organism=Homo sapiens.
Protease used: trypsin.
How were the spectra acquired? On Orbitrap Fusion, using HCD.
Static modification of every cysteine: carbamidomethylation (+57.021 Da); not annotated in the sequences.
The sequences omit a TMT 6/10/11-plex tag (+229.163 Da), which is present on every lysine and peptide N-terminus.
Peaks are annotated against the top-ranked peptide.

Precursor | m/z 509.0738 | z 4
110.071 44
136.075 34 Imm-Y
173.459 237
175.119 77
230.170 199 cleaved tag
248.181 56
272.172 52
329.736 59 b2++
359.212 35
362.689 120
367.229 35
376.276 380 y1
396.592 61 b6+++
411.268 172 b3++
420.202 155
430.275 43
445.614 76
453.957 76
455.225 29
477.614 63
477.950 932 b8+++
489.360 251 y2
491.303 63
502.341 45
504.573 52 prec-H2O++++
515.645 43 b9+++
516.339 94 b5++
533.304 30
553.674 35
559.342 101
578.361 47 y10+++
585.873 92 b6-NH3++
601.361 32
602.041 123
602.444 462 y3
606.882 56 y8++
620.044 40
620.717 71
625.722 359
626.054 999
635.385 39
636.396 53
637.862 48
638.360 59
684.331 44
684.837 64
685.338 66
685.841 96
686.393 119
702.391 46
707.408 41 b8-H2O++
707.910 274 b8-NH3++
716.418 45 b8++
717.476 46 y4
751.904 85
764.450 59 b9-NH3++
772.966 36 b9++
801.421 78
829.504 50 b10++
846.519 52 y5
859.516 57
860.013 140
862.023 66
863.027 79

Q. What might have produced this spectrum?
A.
1) AKYPIREDLLK (confidence 99%)

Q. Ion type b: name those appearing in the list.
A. b2, b3, b5, b6, b8, b9 and b10.

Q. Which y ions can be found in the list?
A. y1, y2, y3, y4, y5, y8 and y10.